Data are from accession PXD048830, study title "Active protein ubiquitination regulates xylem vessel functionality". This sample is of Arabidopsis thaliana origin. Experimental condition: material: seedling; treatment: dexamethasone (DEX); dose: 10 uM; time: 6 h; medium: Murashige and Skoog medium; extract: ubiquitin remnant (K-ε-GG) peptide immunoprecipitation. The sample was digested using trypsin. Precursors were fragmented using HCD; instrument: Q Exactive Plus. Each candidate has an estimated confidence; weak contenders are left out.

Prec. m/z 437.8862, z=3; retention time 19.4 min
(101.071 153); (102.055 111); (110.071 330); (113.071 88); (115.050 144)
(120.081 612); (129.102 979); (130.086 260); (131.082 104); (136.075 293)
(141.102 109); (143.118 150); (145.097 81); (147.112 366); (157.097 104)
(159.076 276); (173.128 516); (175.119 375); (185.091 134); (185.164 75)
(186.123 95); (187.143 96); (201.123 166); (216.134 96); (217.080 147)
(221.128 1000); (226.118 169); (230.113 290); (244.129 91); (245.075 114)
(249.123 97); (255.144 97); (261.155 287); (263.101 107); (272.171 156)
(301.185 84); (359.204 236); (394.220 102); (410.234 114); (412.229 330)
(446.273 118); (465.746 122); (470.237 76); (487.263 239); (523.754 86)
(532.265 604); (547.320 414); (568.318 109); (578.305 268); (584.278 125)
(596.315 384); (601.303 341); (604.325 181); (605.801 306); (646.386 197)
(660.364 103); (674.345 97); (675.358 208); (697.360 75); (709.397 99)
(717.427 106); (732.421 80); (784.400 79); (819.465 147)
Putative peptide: TFDESKETINK
Reliability: confident, 99%
Modifications: none
Error: +1.0 ppm
Bonds covered: 7 of 10
Measured neutral mass: 1310.637 Da
Order taken from the database: D3-E4, E7-I9
Assignments:
* 147.112 = y1 +K
* 261.155 = y2 +N
* 131.082 = y2²⁺
* 604.325 = y5 +ETI
* 732.421 = y6 +K
* 819.465 = y7 +S
* 410.234 = y7²⁺
* 532.265 = y9²⁺ +DE
* 605.801 = y10²⁺ +F
* 249.123 = b2 +TF
* 129.102 = y1-H2O
* 130.086 = y1-NH3
* 244.129 = y2-NH3
* 465.746 = y8-H2O²⁺
* 523.754 = y9-NH3²⁺
* 221.128 = a2
* 102.055 = imm E
* 120.081 = imm F